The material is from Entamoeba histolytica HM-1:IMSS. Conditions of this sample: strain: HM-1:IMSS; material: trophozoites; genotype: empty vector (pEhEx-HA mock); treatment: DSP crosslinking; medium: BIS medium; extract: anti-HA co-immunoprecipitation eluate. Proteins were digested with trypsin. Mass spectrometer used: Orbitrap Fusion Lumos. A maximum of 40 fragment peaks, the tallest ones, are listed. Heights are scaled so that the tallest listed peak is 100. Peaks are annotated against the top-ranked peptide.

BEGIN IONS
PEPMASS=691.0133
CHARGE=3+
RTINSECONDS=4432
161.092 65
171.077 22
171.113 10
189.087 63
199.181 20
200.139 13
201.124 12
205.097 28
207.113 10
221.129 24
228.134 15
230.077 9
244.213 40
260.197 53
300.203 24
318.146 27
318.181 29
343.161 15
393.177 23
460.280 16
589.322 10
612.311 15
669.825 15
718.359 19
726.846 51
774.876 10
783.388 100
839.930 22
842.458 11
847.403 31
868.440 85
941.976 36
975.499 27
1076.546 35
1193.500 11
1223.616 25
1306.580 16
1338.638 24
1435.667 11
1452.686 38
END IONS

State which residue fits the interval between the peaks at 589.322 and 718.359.
The difference is 129.037, which corresponds to glutamate (E), residue mass 129.043.

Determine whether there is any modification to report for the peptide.
No modification to report.

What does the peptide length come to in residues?
The peptide has 18 residues.

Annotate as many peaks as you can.
161.092 (a2), 171.077 (b2-H2O), 171.113 (internal-GI), 189.087 (b2), 200.139 (internal-IN-CO), 205.097 (internal-FG), 228.134 (internal-IN), 230.077 (internal-ND), 260.197 (y2), 318.146 (b3-H2O), 318.181 (internal-FGI), 343.161 (internal-IND), 393.177 (b4), 460.280 (y4), 589.322 (y5), 612.311 (y10++), 669.825 (y11++), 718.359 (y6), 726.846 (y12++), 774.876 (y13-NH3++), 783.388 (y13++), 839.930 (y14++), 847.403 (y7), 868.440 (y15++), 941.976 (y16++), 975.499 (y8), 1076.546 (y9), 1223.616 (y10), 1338.638 (y11), 1435.667 (y12-NH3), 1452.686 (y12)

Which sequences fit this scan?
- STFGIINDFTKEEEAEIK: 99%

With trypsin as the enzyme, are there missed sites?
1 missed, following K11.

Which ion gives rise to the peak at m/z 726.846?
At m/z 726.846 the ion is y12++, which denotes the last 12 residues (NDFTKEEEAEIK), charge 2+.

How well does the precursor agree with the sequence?
The m/z should be 691.0125 in theory, so the error is +1.1 ppm.